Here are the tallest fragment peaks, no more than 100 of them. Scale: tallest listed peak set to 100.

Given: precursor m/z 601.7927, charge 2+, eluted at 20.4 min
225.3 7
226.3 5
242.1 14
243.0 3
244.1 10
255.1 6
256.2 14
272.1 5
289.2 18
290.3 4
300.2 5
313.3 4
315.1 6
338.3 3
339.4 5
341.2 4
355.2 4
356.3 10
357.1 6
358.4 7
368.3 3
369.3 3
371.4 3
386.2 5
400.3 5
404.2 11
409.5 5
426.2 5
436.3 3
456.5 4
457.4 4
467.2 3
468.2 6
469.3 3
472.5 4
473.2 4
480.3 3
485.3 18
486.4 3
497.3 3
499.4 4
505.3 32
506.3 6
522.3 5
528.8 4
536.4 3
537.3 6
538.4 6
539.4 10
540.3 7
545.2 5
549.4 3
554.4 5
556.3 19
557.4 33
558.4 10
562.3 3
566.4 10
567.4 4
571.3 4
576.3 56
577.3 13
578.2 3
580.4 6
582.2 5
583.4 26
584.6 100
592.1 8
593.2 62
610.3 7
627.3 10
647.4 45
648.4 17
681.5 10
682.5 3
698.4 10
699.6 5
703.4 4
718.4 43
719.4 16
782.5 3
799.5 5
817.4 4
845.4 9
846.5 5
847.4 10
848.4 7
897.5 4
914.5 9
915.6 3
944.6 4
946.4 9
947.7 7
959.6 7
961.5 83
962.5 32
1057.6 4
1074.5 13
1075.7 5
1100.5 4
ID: KQENVMDNPK [0.60] or KQEVNMDNPK [0.30]
The peaks leave doubt about the order of one residue pair.
Precursor neutral mass: 1201.571 Da
Fragment ions, taking the likeliest candidate:
244.1	y2
341.2	y3-NH3
369.3	b3-NH3
386.2	b3
582.2	b5-NH3
593.2	prec-H2O++
703.4	y6
845.4	b7
846.5	b7 13C
946.4	y8
959.6	b8
1074.5	y9
1075.7	y9 13C

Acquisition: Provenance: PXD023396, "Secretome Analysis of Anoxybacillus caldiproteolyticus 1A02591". Species: Thermaerobacillus caldiproteolyticus. Sample details: strain: 1A02591; material: culture supernatant (secretome); medium: casein medium (0.3% casein, 0.2% yeast extract, artificial seawater, pH 7.5); time: 12 h growth at 55°C; extract: TCA/acetone precipitated proteins, trypsin digest; genome: JAEILW000000000. enzyme=trypsin. The mass spectrometer used was LTQ Orbitrap Elite, with CID as the fragmentation method. Fragment m/z values are accurate only to about 0.5.